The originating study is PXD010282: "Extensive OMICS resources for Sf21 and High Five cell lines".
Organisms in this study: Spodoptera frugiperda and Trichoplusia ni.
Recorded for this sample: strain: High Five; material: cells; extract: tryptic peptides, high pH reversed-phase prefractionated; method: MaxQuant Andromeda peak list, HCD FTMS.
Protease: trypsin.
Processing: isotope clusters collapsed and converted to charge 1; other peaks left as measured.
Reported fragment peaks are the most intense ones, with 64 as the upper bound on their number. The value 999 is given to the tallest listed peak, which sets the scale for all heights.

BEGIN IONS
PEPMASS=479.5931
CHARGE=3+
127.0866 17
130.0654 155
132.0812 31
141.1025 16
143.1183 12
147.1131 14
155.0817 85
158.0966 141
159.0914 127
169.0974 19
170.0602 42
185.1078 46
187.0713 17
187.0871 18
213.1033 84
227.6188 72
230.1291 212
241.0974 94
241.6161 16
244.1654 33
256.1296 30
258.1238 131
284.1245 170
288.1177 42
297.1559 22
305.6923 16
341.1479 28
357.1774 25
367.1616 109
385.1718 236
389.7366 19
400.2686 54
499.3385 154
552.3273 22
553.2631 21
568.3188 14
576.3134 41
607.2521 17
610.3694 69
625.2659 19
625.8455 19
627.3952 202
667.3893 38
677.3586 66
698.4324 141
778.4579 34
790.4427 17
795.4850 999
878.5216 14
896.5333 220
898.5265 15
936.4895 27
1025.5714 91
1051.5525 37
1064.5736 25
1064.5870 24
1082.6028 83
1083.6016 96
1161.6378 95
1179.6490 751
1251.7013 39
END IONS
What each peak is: y1 (147.1131) | y2 (244.1654) | y3 (400.2686) | y4 (499.3385) | y5 (627.3952) | y6 (698.4324) | y7 (795.4850) | y8 (896.5333) | y9 (1025.5714) | y10 (1082.6028) | y11 (1179.6490) | y12^2+ (625.8455) | b2 (258.1238) | y5-17 (610.3694) | y7-17 (778.4579) | y7-17^2+ (389.7366) | y8-18 (878.5216) | y10-18 (1064.5870) | y11-18 (1161.6378) | a2 (230.1291) | internal PG-28 (127.0866) | internal AP-28 (141.1025) | internal PG (155.0817) | internal AP (169.0974) | internal GE (187.0713) | internal PGE (284.1245) | internal GET (288.1177) | internal PAQ (297.1559) | internal PGET (385.1718) | internal PAQVR (552.3273) | internal PGETPA (553.2631) | imm(W) (159.0914) | y10 M+1 (1083.6016)
Leading candidate: WAPGETPAQVRPK
Conf.: very high
PTMs: none | Formula: C65H101N19O18 | Precursor error: +0.2 ppm | Bond coverage: 12 of 12 | Precursor neutral mass: 1435.757 Da | Residues the ladder does not order: none